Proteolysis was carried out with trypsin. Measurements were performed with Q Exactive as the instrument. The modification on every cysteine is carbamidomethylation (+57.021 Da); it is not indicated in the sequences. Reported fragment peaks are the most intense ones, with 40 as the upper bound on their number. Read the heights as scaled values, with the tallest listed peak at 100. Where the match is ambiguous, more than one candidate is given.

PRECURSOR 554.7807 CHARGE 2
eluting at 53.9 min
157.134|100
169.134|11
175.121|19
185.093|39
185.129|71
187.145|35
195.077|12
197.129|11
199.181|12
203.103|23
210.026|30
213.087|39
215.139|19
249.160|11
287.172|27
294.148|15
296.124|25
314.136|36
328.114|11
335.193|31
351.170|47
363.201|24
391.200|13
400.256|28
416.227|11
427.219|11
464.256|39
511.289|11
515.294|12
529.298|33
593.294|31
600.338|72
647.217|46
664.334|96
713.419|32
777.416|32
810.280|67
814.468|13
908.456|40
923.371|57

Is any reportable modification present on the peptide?
Yes, the peptide is modified: oxidation on M9.

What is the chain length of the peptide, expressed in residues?
Length: 10 residues.

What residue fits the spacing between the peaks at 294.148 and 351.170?
The residue matching the gap of 57.022 is glycine (G), residue mass 57.021.

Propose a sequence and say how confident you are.
ETTLAELGM(ox)K (confidence 99%)

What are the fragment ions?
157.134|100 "?"
169.134|11 "?"
175.121|19 "?"
185.093|39 "?"
185.129|71 "?"
187.145|35 "?"
195.077|12 "?"
197.129|11 "?"
199.181|12 "?"
203.103|23 "a2"
210.026|30 "?"
213.087|39 "b2-H2O"
215.139|19 "?"
249.160|11 "?"
287.172|27 "y3-CH4SO"
294.148|15 "y2"
296.124|25 "?"
314.136|36 "b3-H2O"
328.114|11 "?"
335.193|31 "?"
351.170|47 "y3"
363.201|24 "?"
391.200|13 "?"
400.256|28 "y4-CH4SO"
416.227|11 "?"
427.219|11 "b4-H2O"
464.256|39 "y4"
511.289|11 "?"
515.294|12 "?"
529.298|33 "y5-CH4SO"
593.294|31 "y5"
600.338|72 "y6-CH4SO"
647.217|46 "?"
664.334|96 "y6"
713.419|32 "y7-CH4SO"
777.416|32 "y7"
810.280|67 "?"
814.468|13 "y8-CH4SO"
908.456|40 "?"
923.371|57 "?"